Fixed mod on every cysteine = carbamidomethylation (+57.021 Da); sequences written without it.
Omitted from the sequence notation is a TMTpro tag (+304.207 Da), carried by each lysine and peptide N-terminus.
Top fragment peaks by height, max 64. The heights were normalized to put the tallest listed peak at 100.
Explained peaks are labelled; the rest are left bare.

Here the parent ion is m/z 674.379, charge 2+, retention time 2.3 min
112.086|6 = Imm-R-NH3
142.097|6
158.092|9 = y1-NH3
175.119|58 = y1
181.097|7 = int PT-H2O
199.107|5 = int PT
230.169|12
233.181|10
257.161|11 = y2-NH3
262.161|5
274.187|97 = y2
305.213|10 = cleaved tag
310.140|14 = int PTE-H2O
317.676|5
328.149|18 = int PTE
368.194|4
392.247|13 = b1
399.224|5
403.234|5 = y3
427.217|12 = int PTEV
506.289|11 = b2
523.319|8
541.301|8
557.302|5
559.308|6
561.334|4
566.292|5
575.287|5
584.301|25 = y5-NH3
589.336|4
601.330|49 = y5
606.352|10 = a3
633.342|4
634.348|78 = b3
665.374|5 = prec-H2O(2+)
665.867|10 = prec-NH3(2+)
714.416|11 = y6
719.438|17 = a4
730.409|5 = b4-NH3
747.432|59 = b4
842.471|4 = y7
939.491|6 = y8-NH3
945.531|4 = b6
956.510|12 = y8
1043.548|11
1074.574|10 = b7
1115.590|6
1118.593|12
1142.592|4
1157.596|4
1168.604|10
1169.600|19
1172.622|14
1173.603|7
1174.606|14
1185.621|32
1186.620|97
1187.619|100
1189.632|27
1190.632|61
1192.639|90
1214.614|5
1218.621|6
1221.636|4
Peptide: SNQIPTEVR
Probability correct: 0.99
Formula: C51[13C]7H99N15[15N]2O19
Matched intensity: 48%
Species: Homo sapiens
Observed mass: 1346.743 Da
Order not fixed by the main ion series: P5-T6

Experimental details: The origin of the sample is Homo sapiens. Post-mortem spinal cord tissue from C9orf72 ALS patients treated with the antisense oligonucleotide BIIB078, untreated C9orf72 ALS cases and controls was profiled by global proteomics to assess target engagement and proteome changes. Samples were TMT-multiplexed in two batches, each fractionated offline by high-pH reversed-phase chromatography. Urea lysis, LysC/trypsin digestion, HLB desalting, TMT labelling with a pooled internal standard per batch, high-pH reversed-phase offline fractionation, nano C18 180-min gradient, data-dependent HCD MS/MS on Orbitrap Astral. Sample details: run type: fraction series; material: spinal cord tissue; extract: high-pH reversed-phase peptide fraction; fraction: 56. The digestion used trypsin. Setup: Orbitrap Astral, HCD.